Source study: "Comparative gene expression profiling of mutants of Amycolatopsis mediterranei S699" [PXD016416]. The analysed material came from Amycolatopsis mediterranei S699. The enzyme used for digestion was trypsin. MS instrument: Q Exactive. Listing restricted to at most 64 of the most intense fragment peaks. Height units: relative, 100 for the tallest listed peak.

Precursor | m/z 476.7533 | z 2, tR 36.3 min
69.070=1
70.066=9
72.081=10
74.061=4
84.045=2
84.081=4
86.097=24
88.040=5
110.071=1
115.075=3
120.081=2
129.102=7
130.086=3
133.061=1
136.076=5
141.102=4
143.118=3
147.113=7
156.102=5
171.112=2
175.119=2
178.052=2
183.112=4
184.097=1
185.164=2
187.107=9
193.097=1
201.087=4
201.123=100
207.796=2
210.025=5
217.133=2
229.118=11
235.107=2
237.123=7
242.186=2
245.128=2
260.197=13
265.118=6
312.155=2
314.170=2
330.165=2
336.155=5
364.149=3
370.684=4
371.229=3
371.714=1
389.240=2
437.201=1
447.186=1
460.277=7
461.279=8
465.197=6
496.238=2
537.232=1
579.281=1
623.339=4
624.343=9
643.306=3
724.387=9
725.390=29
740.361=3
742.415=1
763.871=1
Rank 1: DITYAELK
Match confidence: 99%
Monoisotopic mass: 951.4913 Da; Mass error: +0.8 ppm; Share of listed intensity explained: 64%; Bonds covered: 6 of 7; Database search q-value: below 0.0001; Species: Amycolatopsis mediterranei; Neutral mass: 951.492 Da
Marked peaks: immonium T at 74.061 | immonium E-H2O at 84.045 | immonium K-NH3 at 84.081 | immonium L/I at 86.097 | a(1)+ at 88.040 | y(1)-H2O+ at 129.102 | y(1)-NH3+ at 130.086 | immonium Y at 136.076 | y(1)+ at 147.113 | internal AE at 201.087 | a(2)+ at 201.123 | b(2)+ at 229.118 | internal YA at 235.107 | internal TY-CO at 237.123 | y(2)-H2O+ at 242.186 | y(2)+ at 260.197 | internal TY at 265.118 | b(3)-H2O+ at 312.155 | internal AEL at 314.170 | b(3)+ at 330.165 | internal TYA at 336.155 | internal YAE at 364.149 | y(3)-H2O+ at 371.229 | y(3)+ at 389.240 | y(4)+ at 460.277 | internal TYAE at 465.197 | y(5)+ at 623.339 | y(6)+ at 724.387